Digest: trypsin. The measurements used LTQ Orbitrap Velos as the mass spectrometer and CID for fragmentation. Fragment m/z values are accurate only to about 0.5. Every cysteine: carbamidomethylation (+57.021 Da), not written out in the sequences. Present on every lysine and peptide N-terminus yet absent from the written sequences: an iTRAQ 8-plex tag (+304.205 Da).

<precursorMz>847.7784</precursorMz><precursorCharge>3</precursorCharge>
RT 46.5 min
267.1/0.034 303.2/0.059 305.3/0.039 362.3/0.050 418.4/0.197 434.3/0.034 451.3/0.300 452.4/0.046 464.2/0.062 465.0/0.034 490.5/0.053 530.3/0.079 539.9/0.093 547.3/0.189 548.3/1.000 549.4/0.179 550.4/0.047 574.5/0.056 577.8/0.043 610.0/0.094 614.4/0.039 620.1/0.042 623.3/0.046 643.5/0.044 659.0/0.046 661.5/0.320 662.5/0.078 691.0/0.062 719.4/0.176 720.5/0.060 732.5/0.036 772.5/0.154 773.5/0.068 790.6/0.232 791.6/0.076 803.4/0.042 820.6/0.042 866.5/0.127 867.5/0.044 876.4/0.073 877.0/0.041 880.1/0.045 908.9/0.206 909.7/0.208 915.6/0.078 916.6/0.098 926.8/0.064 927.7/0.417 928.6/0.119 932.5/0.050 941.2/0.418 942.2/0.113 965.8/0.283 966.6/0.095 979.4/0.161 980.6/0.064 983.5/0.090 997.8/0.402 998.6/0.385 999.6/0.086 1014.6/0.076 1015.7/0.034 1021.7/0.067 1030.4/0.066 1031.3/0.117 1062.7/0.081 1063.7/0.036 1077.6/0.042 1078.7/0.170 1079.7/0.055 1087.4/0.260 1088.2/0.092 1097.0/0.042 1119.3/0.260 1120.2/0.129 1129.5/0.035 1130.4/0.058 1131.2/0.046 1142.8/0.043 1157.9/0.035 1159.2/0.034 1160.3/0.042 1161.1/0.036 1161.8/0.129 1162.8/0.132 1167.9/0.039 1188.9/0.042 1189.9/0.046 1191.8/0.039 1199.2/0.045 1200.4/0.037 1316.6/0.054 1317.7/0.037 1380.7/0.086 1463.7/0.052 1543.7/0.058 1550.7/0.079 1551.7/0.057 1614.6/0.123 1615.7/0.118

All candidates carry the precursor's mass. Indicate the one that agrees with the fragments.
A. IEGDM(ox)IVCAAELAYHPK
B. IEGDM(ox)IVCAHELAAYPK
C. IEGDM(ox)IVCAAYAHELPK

Option C. How many b and y ions does each candidate match? 14 for A, 15 for B and 23 for C.

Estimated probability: 99%
Peak annotations:
b1	418.4
y1	451.3
y1 13C	452.4
b7(2+)	539.9
b2	547.3
y2	548.3
y2 13C	549.4
y3	661.5
y3 13C	662.5
b10(2+)	691.0
b4	719.4
b4 13C	720.5
y10(2+)	732.5
b11(2+) or y4-H2O	772.5
y4	790.6
y4 13C	791.6
b5	866.5
b13(2+)	876.4
y5-H2O	909.7
y5	927.7
y5 13C	928.6
b14(2+)	941.2
b6	979.4
b15(2+)	997.8
y6	998.6
y6 13C	999.6
y16(2+)	1062.7
b7	1078.7
b7 13C	1079.7
y7	1161.8
b10	1380.7